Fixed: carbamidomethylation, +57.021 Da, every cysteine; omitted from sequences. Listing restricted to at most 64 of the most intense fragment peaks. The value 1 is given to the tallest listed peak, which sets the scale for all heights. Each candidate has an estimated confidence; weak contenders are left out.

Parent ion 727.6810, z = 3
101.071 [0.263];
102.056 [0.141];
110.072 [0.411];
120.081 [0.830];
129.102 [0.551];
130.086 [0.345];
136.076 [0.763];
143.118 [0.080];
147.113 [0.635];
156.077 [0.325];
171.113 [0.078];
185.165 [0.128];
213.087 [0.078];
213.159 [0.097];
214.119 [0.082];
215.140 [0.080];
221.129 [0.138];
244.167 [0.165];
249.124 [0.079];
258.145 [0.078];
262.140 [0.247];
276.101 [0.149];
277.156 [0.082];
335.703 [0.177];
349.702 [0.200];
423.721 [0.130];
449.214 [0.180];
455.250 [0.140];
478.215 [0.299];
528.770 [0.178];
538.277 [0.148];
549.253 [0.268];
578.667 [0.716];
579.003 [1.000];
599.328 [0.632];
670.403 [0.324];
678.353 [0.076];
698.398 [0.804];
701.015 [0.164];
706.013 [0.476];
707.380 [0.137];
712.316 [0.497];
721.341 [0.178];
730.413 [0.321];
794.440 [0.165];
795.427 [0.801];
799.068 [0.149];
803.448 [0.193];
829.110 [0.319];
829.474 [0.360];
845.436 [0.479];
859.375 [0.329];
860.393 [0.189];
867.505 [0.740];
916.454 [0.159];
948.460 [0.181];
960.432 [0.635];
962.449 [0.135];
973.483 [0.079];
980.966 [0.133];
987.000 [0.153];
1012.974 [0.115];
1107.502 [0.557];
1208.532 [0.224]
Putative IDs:
  LRAGSNVM(+15.99)QTFTFYASEDK (confidence 99%)
PTMs: oxidation on M8
Chemical formula: C95H145N25O32S
Error: +0.2 ppm
Share of listed intensity explained: 48%
Precursor neutral mass: 2180.021 Da
Residues whose order the peaks leave open: L1-N6, T12-F13, S16-E17
Fragment annotation: 147.113 -> y1+ | 262.140 -> y2+ | 478.215 -> y4+ | 549.253 -> y5+ | 712.316 -> y6+ | 960.432 -> y8+ | 1107.502 -> y9+ | 599.328 -> b6+ | 698.398 -> b7+ | 349.702 -> b7++ | 845.436 -> b8+ | 973.483 -> b9+ | 129.102 -> y1-H2O+ | 130.086 -> y1-NH3+ | 528.770 -> b10-H2O++ | 670.403 -> a7+ | 214.119 -> internal NV | 221.129 -> internal TF-CO | 249.124 -> internal TF | 276.101 -> internal M(+15.99)Q | 101.071 -> Imm-Q | 102.056 -> Imm-E | 120.081 -> Imm-F | 136.076 -> Imm-Y

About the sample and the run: Taxonomy: Homo sapiens. Sample conditions: method: Q Exactive, LC-MS/MS. The method of fragmentation was HCD.